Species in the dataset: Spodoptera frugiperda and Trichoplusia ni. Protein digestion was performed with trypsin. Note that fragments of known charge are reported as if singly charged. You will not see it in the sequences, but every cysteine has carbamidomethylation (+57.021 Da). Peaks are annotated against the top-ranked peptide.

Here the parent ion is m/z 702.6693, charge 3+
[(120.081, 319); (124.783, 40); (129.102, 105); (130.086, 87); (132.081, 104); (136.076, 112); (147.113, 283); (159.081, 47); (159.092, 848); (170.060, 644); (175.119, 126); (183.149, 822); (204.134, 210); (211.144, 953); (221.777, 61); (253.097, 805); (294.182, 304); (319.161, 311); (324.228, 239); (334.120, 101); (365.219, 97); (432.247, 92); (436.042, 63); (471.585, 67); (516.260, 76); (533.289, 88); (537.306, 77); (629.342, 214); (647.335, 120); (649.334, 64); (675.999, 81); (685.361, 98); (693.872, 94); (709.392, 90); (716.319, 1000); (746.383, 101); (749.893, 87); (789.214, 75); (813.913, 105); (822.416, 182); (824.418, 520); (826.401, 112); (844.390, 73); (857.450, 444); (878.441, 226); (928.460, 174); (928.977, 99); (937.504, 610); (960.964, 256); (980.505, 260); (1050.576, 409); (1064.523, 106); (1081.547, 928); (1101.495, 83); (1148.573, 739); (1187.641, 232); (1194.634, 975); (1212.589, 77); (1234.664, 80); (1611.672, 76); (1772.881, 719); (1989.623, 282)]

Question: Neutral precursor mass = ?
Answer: In daltons, 2104.986, from (m/z − 1.00728) × 3.

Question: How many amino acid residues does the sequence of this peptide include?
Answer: It has 18 residues.

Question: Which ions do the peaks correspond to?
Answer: 120.081 immonium F; 129.102 y_1-H2O; 130.086 y_1-NH3; 147.113 y_1; 159.092 immonium W; 294.182 y_2; 334.120 b_2; 365.219 y_3; 537.306 y_5; 685.361 y_13-NH3++; 693.872 y_13++; 709.392 y_7; 813.913 y_15-NH3++; 822.416 y_15++; 824.418 y_8; 878.441 y_16-NH3++; 937.504 y_9; 1050.576 y_10; 1187.641 y_11; 1772.881 y_16

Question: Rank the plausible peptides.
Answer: WM[Oxidation]EEQAQHLIDATTAAFK (prob. 99%)

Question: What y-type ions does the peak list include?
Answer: y1, y2, y3, y5, y7, y8, y9, y10, y11, y13, y15 and y16.

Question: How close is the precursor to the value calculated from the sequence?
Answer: Theory gives m/z 702.6702; the error is then -1.3 ppm.